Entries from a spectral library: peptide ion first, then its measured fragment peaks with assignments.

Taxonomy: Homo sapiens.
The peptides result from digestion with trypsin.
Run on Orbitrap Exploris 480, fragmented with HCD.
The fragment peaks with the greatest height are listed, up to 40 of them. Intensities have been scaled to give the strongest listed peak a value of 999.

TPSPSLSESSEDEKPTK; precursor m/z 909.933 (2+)
129.055 170
129.102 166 y1-H2O
131.071 239
147.113 137 y1
149.081 290
171.114 362 a2
185.093 242 internal-PS
199.108 600 b2
205.107 131
223.118 152
228.577 242
248.161 123 y2
268.129 128 b3-H2O
286.140 277 b3
345.214 837 y3
473.307 210 y4
565.298 107 b6-H2O
602.349 247 y5
767.369 999 y14++
801.874 133 y15-H2O++
802.379 176 y15-NH3++
810.883 412 y15++
859.412 386 y16++
891.439 111
892.428 178
900.935 292 p-H2O++
933.450 134 y8
1020.484 274 y9
1149.531 293 y10
1189.520 156 a12
1217.516 144 b12
1218.526 153 b12 isotope
1236.559 720 y11
1263.496 105
1346.561 109 b13
1349.645 293 y12
1436.669 214 y13
1474.660 291 b14
1533.734 743 y14
1620.767 374 y15
Assignment confidence: 0.99

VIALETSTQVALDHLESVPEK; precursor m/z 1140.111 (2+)
129.103 307 y1-H2O
147.113 194 y1
185.165 197 a2
213.160 277 b2
227.103 131 internal-PE
228.592 149
261.156 252
284.197 509 b3
373.209 999 y3
374.121 119
376.117 125
408.224 315
460.215 119
461.206 117
487.206 146
488.207 227
489.203 247
537.266 235
603.235 149
604.232 270
652.296 141
653.296 142
732.277 132
733.277 210
938.496 187 y8
1053.523 155 y9
1122.473 123
1123.459 155
1166.605 127 y10
1237.645 352 y11
1336.708 220 y12
1465.772 121
1565.820 165 y14
1652.852 227 y15
1753.889 234 y16
1842.897 152
1882.944 165 y17
1888.992 119 b18-H2O
1890.010 178 b18-H2O isotope
1907.032 125 b18
Assignment confidence: 0.99

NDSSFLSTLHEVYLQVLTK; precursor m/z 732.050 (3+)
120.081 617 imm. F
129.102 239 y1-H2O
130.086 128 y1-NH3
136.076 205 imm. Y
147.113 282 y1
167.045 130
184.072 432
185.056 271
202.082 576 a2
211.144 123
212.067 126 b2-H2O
213.051 200 b2-NH3
230.077 999 b2
248.161 504 y2
299.099 197 b3-H2O
300.083 152 b3-NH3
304.129 143
317.109 144 b3
358.213 121
361.244 304 y3
386.131 128 b4-H2O
460.313 176 y4
588.372 122 y5
615.348 301 y10++
701.454 165 y6
765.932 403 y13++
814.407 185
822.471 350 y14++
864.519 335 y7
896.006 249 y15++
896.508 303 y15++ isotope
939.522 215 y16++
963.587 326 y8
983.039 290 y17++
983.539 388 y17++ isotope
1046.044 140
1092.631 427 y9
1229.689 517 y10
1342.776 118 y11
1530.853 153 y13
Assignment confidence: 0.99

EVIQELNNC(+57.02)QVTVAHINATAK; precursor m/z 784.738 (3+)
129.102 469 y1-H2O
130.086 264 y1-NH3
131.118 716
136.076 270
143.118 218
147.113 531 y1
159.092 361
169.134 269
171.113 203
183.113 228
201.124 999 a2
204.135 424
225.124 355
228.584 288
229.119 799 b2
242.150 963
258.109 361
291.167 216
299.172 542 internal-INA
317.218 424
371.193 336 internal-IQE
440.251 252
449.695 295
450.234 649
468.246 591
504.277 299 y5
603.193 628
617.364 215 y6
702.262 638
754.421 363 y7
814.405 215
820.913 280 y15++
825.458 666 y8
898.378 361
924.530 251 y9
942.480 253
1025.574 873 y10
1099.455 214
1124.646 330 y11
1252.705 209 y12
Assignment confidence: 0.99

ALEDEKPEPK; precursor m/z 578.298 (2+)
129.103 744 y1-H2O
130.086 108 y1-NH3
136.076 576
147.113 268 y1
157.134 999 a2
175.120 160
185.129 410 b2
193.097 102
226.119 89
226.156 179 y2-H2O
228.581 157
232.140 89
244.166 478 y2
287.178 223
344.689 133
470.262 338 y4
477.234 156 y8-H2O++
486.239 160 y8++
490.741 121
514.276 406
520.723 119
534.259 132
542.782 147 y9++
560.275 173
568.769 93
569.268 148
598.353 122 y5
671.345 89
673.365 183
727.396 137 y6
728.309 95
774.405 136
800.388 116
842.428 469 y7
911.419 199
930.490 255
937.466 143
953.457 167 y8-H2O
971.471 714 y8
1027.530 103
Assignment confidence: 0.99